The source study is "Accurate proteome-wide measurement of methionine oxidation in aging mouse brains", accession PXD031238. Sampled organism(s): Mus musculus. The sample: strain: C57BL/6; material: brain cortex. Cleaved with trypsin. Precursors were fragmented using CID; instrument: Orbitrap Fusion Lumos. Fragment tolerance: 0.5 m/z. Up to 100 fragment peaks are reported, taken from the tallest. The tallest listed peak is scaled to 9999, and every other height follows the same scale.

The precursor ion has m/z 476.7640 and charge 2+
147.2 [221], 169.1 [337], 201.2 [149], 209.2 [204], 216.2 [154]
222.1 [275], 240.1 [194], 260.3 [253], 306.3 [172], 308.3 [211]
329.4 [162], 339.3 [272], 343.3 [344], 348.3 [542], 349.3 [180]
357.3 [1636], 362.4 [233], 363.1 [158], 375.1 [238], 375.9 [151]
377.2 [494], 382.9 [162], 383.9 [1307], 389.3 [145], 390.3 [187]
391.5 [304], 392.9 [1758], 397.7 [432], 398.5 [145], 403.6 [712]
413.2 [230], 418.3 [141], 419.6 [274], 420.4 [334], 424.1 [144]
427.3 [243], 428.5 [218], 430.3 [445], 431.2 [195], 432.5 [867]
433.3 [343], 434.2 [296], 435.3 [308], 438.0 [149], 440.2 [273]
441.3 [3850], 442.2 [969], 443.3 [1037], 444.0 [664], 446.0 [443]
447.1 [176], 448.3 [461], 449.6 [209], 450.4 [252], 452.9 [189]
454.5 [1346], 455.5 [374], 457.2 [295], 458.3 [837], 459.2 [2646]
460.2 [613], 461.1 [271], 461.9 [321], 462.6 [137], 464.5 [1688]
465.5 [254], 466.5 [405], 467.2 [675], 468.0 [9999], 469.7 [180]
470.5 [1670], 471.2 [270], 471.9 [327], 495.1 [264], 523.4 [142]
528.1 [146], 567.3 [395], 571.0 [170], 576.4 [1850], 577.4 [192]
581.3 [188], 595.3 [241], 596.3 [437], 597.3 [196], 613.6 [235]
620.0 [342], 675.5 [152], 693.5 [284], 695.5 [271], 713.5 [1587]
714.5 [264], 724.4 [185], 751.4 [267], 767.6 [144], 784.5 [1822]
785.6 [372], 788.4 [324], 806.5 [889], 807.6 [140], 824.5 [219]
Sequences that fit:
1. APAHTSQLK (confidence 99%)
Modifications: none | Molecular formula: C41H69N13O13 | Calculated mass: 951.5138 Da | Backbone bonds with an ion: 6 of 8 | From protein: Proline rich 36 (Prr36, E9PV26) | Protein positions: 302-310 | Order not shown by the fragments: T5-Q7
What each peak is:
y1	147.2
y2	260.3
y5	576.4
y6	713.5
y6²⁺	357.3
y7	784.5
y7²⁺	392.9
y8²⁺	441.3
b2	169.1
b7	693.5
b8	806.5
y4-NH3	458.3
y6-H2O	695.5
y7-H2O²⁺	383.9
y8-H2O²⁺	432.5
b3-H2O	222.1
a5	450.4
prec-H2O²⁺	468.0
y5 isotope	577.4
y6 isotope	714.5
y7 isotope	785.6
b8 isotope	807.6